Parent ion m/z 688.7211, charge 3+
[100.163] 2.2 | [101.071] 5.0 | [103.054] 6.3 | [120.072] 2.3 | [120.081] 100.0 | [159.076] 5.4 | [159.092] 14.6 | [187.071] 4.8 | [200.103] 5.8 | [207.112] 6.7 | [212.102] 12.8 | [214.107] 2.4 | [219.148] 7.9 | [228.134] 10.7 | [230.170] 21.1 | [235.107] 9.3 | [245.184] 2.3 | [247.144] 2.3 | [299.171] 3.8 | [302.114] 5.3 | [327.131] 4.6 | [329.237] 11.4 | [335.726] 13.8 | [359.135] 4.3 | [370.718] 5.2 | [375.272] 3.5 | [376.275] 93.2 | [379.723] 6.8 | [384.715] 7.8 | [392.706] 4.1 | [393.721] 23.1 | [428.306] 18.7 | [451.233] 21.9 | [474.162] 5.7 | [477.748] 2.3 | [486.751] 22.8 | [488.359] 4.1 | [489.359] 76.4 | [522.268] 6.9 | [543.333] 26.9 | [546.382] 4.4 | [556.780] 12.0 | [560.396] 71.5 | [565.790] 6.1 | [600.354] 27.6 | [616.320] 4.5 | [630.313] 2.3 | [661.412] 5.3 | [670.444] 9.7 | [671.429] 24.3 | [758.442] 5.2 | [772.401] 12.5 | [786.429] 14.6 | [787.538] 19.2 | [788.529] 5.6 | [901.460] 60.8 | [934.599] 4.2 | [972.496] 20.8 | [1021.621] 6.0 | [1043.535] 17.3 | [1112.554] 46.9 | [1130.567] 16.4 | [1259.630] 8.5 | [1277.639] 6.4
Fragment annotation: 376.28 y1 +K(+229.16), 489.36 y2 +L, 245.18 y2^2, 560.40 y3 +A, 934.60 y6 +FVQ, 1021.62 y7 +S, 329.24 b1 +(+229.16)-V, 428.31 b2 +V, 543.33 b3 +D, 600.35 b4 +G, 786.43 b5 +W, 901.46 b6 +D, 972.50 b7 +A, 1043.54 b8 +A, 1130.57 b9 +S, 1277.64 b10 +F, 670.44 y4-H2O, 671.43 y4-NH3, 1112.55 b9-H2O, 1259.63 b10-H2O, 758.44 a5, 159.08 int(AS), 187.07 int(DA), 200.10 int(QA), 207.11 int(SF-CO), 219.15 int(FV-CO), 228.13 int(VQ), 235.11 int(SF), 247.14 int(FV), 299.17 int(VQA), 302.11 int(WD), 359.14 int(DGW), 474.16 int(DGWD), 101.07 immonium Q, 120.08 immonium F, 159.09 immonium W, 230.17 intact tag
Best candidate: (+229.16)-VVDGWDAASFVQALK(+229.16)
Match probability: 99%
Lower-ranked matches: nothing close
Modifications: a TMT 6/10/11-plex tag on the N-terminus and a TMT 6/10/11-plex tag on K15
Chemical formula: C90[13C]8H152N20[15N]2O26
Monoisotopic mass: 2063.1457 Da
Bond coverage: 13 of 14
Residues the ladder does not order: V11-Q12

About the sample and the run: The origin of the sample is Qipengyuania flava. Cells lysed in 8 M urea with sonication, reduced, alkylated and digested with trypsin; TMT labelled; high-pH reversed-phase fractionation into 18 fractions; nanoLC-MS/MS on a Q Exactive Plus with an EASY-nLC 1000. Conditions of this sample: strain: 21-3; genome: CP032228; material: cells; genotype: wild type; medium: 2216E marine broth in artificial seawater. Protein cleavage by trypsin. These are HCD spectra acquired on Q Exactive Plus.